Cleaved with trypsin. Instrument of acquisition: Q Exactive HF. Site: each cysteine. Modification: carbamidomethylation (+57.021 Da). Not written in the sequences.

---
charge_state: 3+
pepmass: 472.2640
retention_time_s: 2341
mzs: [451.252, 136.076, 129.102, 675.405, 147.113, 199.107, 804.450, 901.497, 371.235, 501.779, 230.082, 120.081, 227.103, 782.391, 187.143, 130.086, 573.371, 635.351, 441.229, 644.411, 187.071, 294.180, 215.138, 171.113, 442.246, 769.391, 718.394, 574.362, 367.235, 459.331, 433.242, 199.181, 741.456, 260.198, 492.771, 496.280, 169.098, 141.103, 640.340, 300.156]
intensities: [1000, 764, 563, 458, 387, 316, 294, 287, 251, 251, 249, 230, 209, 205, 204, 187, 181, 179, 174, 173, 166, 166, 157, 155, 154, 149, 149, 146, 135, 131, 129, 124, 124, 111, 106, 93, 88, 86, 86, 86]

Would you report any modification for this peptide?
None.

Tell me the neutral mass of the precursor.
It comes to 1413.770 Da, via (m/z − 1.00728) × 3.

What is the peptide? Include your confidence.
EGLITPETDAKLK [99%]

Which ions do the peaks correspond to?
129.102 -> y_1-H2O, 130.086 -> y_1-NH3, 147.113 -> y_1, 171.113 -> internal GL, 187.071 -> b_2, 187.143 -> internal IT-CO, 199.107 -> internal TP, 215.138 -> internal IT, 227.103 -> internal PE, 260.198 -> y_2, 300.156 -> b_3, 442.246 -> y_8-H2O²⁺, 451.252 -> y_8²⁺, 459.331 -> y_4, 492.771 -> y_9-H2O²⁺, 496.280 -> b_5-H2O, 501.779 -> y_9²⁺, 574.362 -> y_5, 675.405 -> y_6, 804.450 -> y_7, 901.497 -> y_8

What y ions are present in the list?
y1, y2, y4, y5, y6, y7, y8 and y9.

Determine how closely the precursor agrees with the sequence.
The deviation from the calculated m/z of 472.2644 is -0.9 ppm.

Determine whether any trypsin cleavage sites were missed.
1 altogether: after K11.

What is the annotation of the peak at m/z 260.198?
Identity of m/z 260.198: y_2 - the last 2 residues (LK), charge 1+.